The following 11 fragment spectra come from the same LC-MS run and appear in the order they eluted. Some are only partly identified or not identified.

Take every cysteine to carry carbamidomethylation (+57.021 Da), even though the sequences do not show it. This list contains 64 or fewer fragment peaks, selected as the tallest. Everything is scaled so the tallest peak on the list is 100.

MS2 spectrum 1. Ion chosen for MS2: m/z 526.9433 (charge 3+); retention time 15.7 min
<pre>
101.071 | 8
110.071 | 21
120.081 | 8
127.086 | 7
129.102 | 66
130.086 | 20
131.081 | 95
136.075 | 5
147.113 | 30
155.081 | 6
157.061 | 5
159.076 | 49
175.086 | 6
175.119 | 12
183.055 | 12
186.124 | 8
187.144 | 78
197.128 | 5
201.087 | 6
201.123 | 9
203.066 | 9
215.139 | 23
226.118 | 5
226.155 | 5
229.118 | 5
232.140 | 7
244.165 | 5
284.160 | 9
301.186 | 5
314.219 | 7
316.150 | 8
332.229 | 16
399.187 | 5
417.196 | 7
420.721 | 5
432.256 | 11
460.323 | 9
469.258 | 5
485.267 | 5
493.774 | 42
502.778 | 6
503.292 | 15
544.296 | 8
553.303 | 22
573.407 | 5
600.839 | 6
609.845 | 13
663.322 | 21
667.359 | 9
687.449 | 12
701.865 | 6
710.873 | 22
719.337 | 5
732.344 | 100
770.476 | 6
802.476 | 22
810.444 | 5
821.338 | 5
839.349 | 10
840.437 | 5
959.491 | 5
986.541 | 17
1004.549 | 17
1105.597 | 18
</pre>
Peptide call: SASDLTW[Oxidation]DNLKGKK
Probability: 90%
Monoisotopic mass: 1577.8049 Da; Matched intensity: 66%
Peak labels: 147.113 (y1), 332.229 (y3), 460.323 (y4), 573.407 (y5), 687.449 (y6), 802.476 (y7), 1004.549 (y8), 502.778 (y8^2+), 1105.597 (y9), 553.303 (y9^2+), 609.845 (y10^2+), 667.359 (y11^2+), 710.873 (y12^2+), 159.076 (b2), 129.102 (y1-H2O), 130.086 (y1-NH3), 314.219 (y3-H2O), 986.541 (y8-H2O), 493.774 (y8-H2O^2+), 544.296 (y9-H2O^2+), 600.839 (y10-H2O^2+), 701.865 (y12-H2O^2+), 131.081 (a2), 186.124 (int KG), 187.144 (int LT-CO), 197.128 (int LT-H2O), 201.123 (int DL-CO), 203.066 (int SD), 215.139 (int LT), 229.118 (int DL), 316.150 (int SDL), 417.196 (int SDLT)

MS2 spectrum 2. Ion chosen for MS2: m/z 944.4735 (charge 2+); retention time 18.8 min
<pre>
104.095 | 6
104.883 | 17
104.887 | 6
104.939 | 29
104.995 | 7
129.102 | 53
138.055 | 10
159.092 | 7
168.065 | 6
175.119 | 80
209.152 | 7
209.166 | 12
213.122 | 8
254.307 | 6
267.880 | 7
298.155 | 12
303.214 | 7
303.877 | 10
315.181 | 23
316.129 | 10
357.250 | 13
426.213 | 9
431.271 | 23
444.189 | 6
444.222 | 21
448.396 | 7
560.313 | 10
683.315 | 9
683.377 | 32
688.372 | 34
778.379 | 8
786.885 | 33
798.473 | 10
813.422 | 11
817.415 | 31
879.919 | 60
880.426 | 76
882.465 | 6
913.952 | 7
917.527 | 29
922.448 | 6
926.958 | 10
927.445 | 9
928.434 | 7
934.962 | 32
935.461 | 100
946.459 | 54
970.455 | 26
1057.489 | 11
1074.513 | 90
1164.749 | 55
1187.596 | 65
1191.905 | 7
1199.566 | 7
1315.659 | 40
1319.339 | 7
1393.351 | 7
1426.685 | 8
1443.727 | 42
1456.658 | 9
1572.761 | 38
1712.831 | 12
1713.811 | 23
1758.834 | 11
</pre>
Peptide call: KWEQQLQEEQEQKR via the M+1 peak
Probability: 99%
Monoisotopic mass: 1885.9282 Da; Matched intensity: 69%
Peak labels: 175.119 (y1), 303.214 (y2), 431.271 (y3), 560.313 (y4), 688.372 (y5), 817.415 (y6), 946.459 (y7), 1074.513 (y8), 1187.596 (y9), 1315.659 (y10), 1443.727 (y11), 1572.761 (y12), 786.885 (y12^2+), 1758.834 (y13), 879.919 (y13^2+), 315.181 (b2), 444.222 (b3), 813.422 (b6), 1199.566 (b9), 1456.658 (b11), 1712.831 (b13), 1057.489 (y8-NH3), 1426.685 (y11-NH3), 778.379 (y12-NH3^2+), 298.155 (b2-NH3), 426.213 (b3-H2O), 683.315 (b5-NH3), 934.962 (precursor-H2O^2+), 935.461 (precursor-NH3^2+), 316.129 (int WE), 444.189 (int WEQ), 159.092 (Imm-W), 880.426 (y13^2+ isotope)

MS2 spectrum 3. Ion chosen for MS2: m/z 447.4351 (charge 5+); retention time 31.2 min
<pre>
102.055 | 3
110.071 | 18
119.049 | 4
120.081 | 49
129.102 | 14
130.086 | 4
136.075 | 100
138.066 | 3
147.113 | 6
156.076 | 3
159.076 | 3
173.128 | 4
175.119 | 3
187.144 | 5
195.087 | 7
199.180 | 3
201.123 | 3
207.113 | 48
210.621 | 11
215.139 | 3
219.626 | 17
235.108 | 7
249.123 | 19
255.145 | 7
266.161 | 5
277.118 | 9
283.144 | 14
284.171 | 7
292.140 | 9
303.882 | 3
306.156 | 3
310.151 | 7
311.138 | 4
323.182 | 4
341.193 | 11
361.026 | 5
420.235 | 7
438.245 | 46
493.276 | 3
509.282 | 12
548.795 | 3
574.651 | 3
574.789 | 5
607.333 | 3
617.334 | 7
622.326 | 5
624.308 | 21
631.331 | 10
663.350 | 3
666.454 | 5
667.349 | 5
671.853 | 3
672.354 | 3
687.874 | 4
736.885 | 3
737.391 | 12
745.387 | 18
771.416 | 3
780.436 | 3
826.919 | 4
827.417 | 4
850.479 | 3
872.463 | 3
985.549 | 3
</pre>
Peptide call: AYFETEKKHFTILDAPGHK via the M+1 peak
Probability: 99%
Monoisotopic mass: 2231.1375 Da; Matched intensity: 76%
Peak labels: 147.113 (y1), 284.171 (y2), 341.193 (y3), 438.245 (y4), 219.626 (y4^2+), 509.282 (y5), 255.145 (y5^2+), 624.308 (y6), 737.391 (y7), 850.479 (y8), 574.651 (y15^3+), 235.108 (b2), 129.102 (y1-H2O), 130.086 (y1-NH3), 266.161 (y2-H2O), 323.182 (y3-H2O), 420.235 (y4-H2O), 207.113 (a2), 187.144 (int TI-CO), 195.087 (int GH), 215.139 (int TI), 249.123 (int FT), 277.118 (int FE), 283.144 (int YF-CO), 292.140 (int PGH), 311.138 (int YF), 102.055 (Imm-E), 110.071 (Imm-H), 120.081 (Imm-F), 136.075 (Imm-Y)

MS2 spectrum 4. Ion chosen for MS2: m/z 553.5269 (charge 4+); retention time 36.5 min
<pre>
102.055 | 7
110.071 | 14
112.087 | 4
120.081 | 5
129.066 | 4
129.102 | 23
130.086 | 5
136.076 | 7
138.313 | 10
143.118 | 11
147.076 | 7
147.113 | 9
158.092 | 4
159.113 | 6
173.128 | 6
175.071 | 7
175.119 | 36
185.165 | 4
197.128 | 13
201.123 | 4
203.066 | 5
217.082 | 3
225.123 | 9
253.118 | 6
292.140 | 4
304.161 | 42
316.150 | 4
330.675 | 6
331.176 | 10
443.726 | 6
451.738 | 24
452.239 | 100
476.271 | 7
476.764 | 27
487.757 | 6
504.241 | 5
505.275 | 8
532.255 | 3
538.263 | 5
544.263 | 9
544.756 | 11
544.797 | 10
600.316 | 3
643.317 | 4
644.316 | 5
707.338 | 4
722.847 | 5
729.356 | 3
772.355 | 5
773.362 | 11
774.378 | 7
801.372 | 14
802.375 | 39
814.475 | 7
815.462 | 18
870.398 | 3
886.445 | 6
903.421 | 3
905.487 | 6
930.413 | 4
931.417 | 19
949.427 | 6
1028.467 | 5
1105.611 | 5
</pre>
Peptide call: SSVDAVKYFGKGTYTDCAIK via the M+1 peak
Probability: 85%
Monoisotopic mass: 2209.0725 Da; Matched intensity: 14%
Peak labels: 147.113 (y1), 707.338 (y6), 870.398 (y7), 1028.467 (y9), 175.071 (b2), 129.102 (y1-H2O), 130.086 (y1-NH3), 931.417 (b17-H2O^2+), 147.076 (a2), 120.081 (Imm-F), 136.076 (Imm-Y)

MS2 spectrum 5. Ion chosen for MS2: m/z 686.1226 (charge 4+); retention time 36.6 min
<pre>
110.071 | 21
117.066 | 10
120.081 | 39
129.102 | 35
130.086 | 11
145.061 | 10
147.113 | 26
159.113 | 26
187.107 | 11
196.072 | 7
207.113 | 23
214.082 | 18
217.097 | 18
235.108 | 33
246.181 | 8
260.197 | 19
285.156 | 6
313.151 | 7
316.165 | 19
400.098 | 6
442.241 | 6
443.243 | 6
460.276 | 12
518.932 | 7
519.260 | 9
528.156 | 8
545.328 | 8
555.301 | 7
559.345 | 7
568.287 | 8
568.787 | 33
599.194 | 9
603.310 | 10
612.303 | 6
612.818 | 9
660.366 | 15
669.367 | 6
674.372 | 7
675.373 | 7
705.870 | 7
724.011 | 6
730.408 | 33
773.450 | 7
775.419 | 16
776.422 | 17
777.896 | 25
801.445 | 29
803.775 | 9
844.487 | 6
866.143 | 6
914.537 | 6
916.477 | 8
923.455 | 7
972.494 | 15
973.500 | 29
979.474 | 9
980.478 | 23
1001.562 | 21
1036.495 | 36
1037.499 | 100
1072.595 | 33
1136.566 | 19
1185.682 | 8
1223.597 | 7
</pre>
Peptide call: GSSVDSATKKGNTALHIASLAGQAEVVK via the M+2 peak
Probability: 90%
Monoisotopic mass: 2738.4563 Da; Matched intensity: 32%
Peak labels: 147.113 (y1), 246.181 (y2), 545.328 (y5), 730.408 (y7), 801.445 (y8), 914.537 (y9), 1001.562 (y10), 1072.595 (y11), 1185.682 (y12), 803.775 (y24^3+), 145.061 (b2), 777.896 (b16^2+), 518.932 (b16^3+), 129.102 (y1-H2O), 130.086 (y1-NH3), 214.082 (b3-H2O), 313.151 (b4-H2O), 117.066 (a2), 110.071 (Imm-H)

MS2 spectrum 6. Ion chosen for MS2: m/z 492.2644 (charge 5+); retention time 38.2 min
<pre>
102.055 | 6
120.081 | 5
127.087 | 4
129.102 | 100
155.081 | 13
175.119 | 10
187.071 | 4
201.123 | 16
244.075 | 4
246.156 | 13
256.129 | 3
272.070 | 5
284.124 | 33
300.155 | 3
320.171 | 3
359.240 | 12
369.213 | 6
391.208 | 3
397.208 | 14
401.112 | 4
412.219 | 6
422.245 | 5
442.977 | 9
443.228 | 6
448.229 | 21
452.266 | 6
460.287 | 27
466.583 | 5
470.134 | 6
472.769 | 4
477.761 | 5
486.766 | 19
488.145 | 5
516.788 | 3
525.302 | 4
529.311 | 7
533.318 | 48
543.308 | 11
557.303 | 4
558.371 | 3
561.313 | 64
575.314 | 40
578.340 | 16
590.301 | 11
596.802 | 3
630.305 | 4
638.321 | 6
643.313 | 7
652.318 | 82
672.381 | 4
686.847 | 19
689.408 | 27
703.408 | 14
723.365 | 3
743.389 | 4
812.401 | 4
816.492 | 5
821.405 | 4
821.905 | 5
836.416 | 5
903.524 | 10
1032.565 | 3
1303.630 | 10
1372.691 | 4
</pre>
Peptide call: RYAGLKPGELPT[Dehydrated]CESLKDTIAR
Probability: 90%
Monoisotopic mass: 2456.2846 Da; Matched intensity: 64%
Peak labels: 175.119 (y1), 246.156 (y2), 359.240 (y3), 460.287 (y4), 575.314 (y5), 703.408 (y6), 816.492 (y7), 903.524 (y8), 452.266 (y8^2+), 1032.565 (y9), 516.788 (y9^2+), 596.802 (y10^2+), 638.321 (y11^2+), 1372.691 (y12), 686.847 (y12^2+), 743.389 (y13^2+), 836.416 (y15^2+), 590.301 (y16^3+), 320.171 (b2), 391.208 (b3), 448.229 (b4), 561.313 (b5), 689.408 (b6), 422.245 (b8^2+), 486.766 (b9^2+), 543.308 (b10^2+), 821.405 (b15^2+), 557.303 (y5-H2O), 672.381 (b6-NH3), 477.761 (b9-H2O^2+), 812.401 (b15-H2O^2+), 533.318 (a5), 127.087 (int PG-CO), 155.081 (int PG), 187.071 (int GE), 201.123 (int SL), 244.075 (int T[Dehydrated]C), 284.124 (int PGE), 300.155 (int GEL), 397.208 (int PGEL), 412.219 (int KPGE), 102.055 (Imm-E), 821.905 (b15^2+ isotope)

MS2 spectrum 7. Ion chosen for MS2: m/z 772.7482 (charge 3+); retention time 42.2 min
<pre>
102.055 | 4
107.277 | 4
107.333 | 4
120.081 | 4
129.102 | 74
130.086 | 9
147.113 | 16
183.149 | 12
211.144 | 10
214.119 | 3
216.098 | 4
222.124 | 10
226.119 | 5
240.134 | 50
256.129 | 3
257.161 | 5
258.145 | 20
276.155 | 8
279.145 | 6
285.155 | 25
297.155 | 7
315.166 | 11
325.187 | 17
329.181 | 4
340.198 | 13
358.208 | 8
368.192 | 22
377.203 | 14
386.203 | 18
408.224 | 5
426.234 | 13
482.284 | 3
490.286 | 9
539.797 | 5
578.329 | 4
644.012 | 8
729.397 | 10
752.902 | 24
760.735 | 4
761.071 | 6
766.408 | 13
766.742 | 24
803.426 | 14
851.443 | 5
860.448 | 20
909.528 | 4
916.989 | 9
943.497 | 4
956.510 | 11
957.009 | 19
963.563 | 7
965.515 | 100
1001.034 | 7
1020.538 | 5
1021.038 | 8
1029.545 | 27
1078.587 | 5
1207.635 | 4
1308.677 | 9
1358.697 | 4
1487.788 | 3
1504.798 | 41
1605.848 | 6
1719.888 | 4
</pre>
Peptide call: EKGAPLNTPVTEDRFGILTEK via the M+1 peak
Probability: 99%
Monoisotopic mass: 2314.2169 Da; Matched intensity: 87%
Peak labels: 147.113 (y1), 276.155 (y2), 377.203 (y3), 490.286 (y4), 963.563 (y8), 482.284 (y8^2+), 1078.587 (y9), 539.797 (y9^2+), 1207.635 (y10), 1308.677 (y11), 1504.798 (y13), 752.902 (y13^2+), 1605.848 (y14), 803.426 (y14^2+), 1719.888 (y15), 860.448 (y15^2+), 916.989 (y16^2+), 965.515 (y17^2+), 1001.034 (y18^2+), 1029.545 (y19^2+), 729.397 (y20^3+), 258.145 (b2), 315.166 (b3), 386.203 (b4), 1020.538 (b19^2+), 129.102 (y1-H2O), 130.086 (y1-NH3), 851.443 (y15-H2O^2+), 956.510 (y17-H2O^2+), 957.009 (y17-NH3^2+), 1021.038 (y19-NH3^2+), 240.134 (b2-H2O), 297.155 (b3-H2O), 368.192 (b4-H2O), 578.329 (b6-H2O), 102.055 (a1), 358.208 (a4), 766.408 (precursor-H2O^3+), 766.742 (precursor-NH3^3+), 183.149 (int PL-CO), 211.144 (int PL), 216.098 (int NT), 226.119 (int GAP), 257.161 (int KGA), 325.187 (int PLN), 329.181 (int LNT), 426.234 (int PLNT), 120.081 (Imm-F)

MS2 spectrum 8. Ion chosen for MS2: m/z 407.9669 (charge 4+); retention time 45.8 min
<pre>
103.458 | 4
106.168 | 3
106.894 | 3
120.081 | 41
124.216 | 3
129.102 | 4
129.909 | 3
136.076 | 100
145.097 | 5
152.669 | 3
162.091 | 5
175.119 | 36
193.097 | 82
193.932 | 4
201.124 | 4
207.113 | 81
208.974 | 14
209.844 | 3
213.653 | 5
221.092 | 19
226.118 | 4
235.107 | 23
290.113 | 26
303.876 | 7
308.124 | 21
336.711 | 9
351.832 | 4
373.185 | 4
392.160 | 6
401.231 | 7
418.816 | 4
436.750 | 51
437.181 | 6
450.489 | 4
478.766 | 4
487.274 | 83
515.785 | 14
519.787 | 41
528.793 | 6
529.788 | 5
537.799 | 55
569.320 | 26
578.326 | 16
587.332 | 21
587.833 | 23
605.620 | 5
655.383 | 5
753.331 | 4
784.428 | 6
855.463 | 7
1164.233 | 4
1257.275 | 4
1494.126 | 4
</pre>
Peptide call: GYSFVTTAEREIVR via the M+1 peak
Probability: 99%
Monoisotopic mass: 1626.8366 Da; Matched intensity: 78%
Peak labels: 175.119 (y1), 336.711 (y5^2+), 401.231 (y6^2+), 436.750 (y7^2+), 487.274 (y8^2+), 537.799 (y9^2+), 587.332 (y10^2+), 221.092 (b2), 308.124 (b3), 655.383 (y5-NH3), 784.428 (y6-NH3), 855.463 (y7-NH3), 528.793 (y9-H2O^2+), 578.326 (y10-H2O^2+), 290.113 (b3-H2O), 437.181 (b4-H2O), 193.097 (a2), 201.124 (int VT), 207.113 (int SF-CO), 235.107 (int SF), 120.081 (Imm-F), 136.076 (Imm-Y), 587.833 (y10^2+ isotope)

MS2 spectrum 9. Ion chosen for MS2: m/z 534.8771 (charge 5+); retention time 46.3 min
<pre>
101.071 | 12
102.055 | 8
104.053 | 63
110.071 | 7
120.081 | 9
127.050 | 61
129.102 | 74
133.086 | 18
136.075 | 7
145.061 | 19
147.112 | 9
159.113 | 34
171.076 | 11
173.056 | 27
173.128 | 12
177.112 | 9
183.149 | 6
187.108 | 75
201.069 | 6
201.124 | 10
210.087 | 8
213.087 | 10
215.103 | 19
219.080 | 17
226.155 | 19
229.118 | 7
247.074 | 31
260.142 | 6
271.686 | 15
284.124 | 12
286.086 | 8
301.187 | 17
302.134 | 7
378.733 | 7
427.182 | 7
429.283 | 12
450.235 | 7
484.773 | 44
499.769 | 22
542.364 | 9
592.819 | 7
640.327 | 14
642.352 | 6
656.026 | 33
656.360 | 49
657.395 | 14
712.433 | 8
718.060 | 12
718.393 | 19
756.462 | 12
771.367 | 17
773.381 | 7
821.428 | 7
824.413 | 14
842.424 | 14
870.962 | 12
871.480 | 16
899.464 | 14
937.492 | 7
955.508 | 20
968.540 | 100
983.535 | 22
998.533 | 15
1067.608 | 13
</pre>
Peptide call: GDVDVSLP[Oxidation]EVEGEMKVPDVDIKGPK via the M+2 peak
Probability: 85%
Other possibilities: GDVDVSLPEVEGEM[Oxidation]KVPDVDIKGPK via the M+2 peak (10%)
Monoisotopic mass: 2667.3313 Da; Matched intensity: 43%
Peak labels (first sequence): 147.112 (y1), 301.187 (y3), 429.283 (y4), 542.364 (y5), 271.686 (y5^2+), 657.395 (y6), 756.462 (y7), 378.733 (y7^2+), 871.480 (y8), 968.540 (y9), 484.773 (y9^2+), 1067.608 (y10), 821.428 (y15^2+), 870.962 (y16^2+), 173.056 (b2), 129.102 (y1-H2O), 226.155 (y2-H2O), 145.061 (a2), 284.124 (int DVS-H2O), 302.134 (int DVS), 427.182 (int PDVD), 102.055 (Imm-E), 104.053 (Imm-M)

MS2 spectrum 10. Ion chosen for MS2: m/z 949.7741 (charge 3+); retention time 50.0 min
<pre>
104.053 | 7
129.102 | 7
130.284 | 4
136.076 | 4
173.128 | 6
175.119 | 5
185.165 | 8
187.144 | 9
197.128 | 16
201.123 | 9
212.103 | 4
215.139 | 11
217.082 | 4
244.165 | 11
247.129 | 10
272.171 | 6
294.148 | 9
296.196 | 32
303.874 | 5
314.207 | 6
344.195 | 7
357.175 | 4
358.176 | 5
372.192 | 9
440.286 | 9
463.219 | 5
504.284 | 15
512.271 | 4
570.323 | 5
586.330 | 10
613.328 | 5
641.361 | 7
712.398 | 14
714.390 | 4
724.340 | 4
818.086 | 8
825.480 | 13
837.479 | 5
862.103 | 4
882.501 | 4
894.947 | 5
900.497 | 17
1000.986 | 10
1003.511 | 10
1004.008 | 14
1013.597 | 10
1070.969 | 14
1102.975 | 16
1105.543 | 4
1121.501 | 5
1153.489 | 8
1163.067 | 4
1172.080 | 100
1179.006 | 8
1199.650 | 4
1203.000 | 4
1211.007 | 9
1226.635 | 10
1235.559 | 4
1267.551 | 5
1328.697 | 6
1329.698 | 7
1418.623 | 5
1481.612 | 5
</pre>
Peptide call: LTVIDTPGFGDHINNENCW[Dioxidation]QPIM[Oxidation]K
Probability: 35%
Peak labels: 294.148 (y2), 504.284 (y4), 1481.612 (y11), 1102.975 (y18^2+), 1153.489 (y19^2+), 1211.007 (y20^2+), 1267.551 (y21^2+), 215.139 (b2), 314.207 (b3), 129.102 (y1-H2O), 440.286 (y4-CH4SO), 1121.501 (y19-CH4SO^2+), 1179.006 (y20-CH4SO^2+), 1235.559 (y21-CH4SO^2+), 197.128 (b2-H2O), 296.196 (b3-H2O), 187.144 (a2), 358.176 (int PIM[Oxidation]), 104.053 (Imm-M)

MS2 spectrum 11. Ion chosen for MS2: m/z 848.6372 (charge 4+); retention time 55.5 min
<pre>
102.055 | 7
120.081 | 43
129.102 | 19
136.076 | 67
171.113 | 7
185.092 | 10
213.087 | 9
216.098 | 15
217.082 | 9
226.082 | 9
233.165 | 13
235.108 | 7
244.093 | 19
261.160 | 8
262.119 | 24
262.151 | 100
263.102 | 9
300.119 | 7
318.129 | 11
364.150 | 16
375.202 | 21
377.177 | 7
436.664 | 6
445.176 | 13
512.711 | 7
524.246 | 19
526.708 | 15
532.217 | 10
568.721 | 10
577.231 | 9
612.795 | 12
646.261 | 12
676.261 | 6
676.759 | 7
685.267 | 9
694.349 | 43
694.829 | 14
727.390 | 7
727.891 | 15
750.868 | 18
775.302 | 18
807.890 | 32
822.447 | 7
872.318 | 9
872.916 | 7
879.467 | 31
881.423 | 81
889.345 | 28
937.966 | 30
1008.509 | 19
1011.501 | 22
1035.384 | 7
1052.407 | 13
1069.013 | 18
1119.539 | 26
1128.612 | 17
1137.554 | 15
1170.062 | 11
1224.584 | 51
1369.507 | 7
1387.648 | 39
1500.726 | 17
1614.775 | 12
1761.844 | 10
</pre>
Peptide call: NEKCNENYTTDFIFNLYSEEGKGIFDSR via the M+1 peak
Probability: 99%
Monoisotopic mass: 3389.5147 Da; Matched intensity: 91%
Peak labels: 262.151 (y2), 377.177 (y3), 524.246 (y4), 694.349 (y6), 822.447 (y7), 879.467 (y8), 1008.509 (y9), 1137.554 (y10), 1224.584 (y11), 612.795 (y11^2+), 1387.648 (y12), 1500.726 (y13), 750.868 (y13^2+), 1614.775 (y14), 807.890 (y14^2+), 1761.844 (y15), 881.423 (y15^2+), 937.966 (y16^2+), 1011.501 (y17^2+), 1069.013 (y18^2+), 1119.539 (y19^2+), 1170.062 (y20^2+), 244.093 (b2), 532.217 (b4), 646.261 (b5), 775.302 (b6), 889.345 (b7), 445.176 (b7^2+), 1052.407 (b8), 526.708 (b8^2+), 577.231 (b9^2+), 685.267 (b11^2+), 872.916 (y15-NH3^2+), 226.082 (b2-H2O), 872.318 (b7-NH3), 436.664 (b7-NH3^2+), 1035.384 (b8-NH3), 568.721 (b9-NH3^2+), 676.261 (b11-H2O^2+), 676.759 (b11-NH3^2+), 216.098 (a2), 171.113 (int GI), 217.082 (int TD), 233.165 (int FI-CO), 235.108 (int DF-CO), 261.160 (int FI), 262.119 (int FN), 263.102 (int DF), 300.119 (int TTD-H2O), 318.129 (int TTD), 364.150 (int TDF), 375.202 (int IFN), 102.055 (Imm-E), 120.081 (Imm-F), 136.076 (Imm-Y)

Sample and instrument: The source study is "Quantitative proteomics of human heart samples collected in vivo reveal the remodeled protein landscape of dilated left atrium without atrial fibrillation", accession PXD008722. Organism: Homo sapiens. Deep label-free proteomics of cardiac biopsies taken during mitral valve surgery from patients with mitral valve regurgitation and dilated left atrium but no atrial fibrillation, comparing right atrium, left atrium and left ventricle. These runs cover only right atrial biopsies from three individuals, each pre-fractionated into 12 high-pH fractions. Conditions of this sample: material: right atrium biopsy; clinical group: mitral valve regurgitation; fraction: 2. Digested with trypsin. The instrument in this experiment was Q Exactive; ions were fragmented by HCD.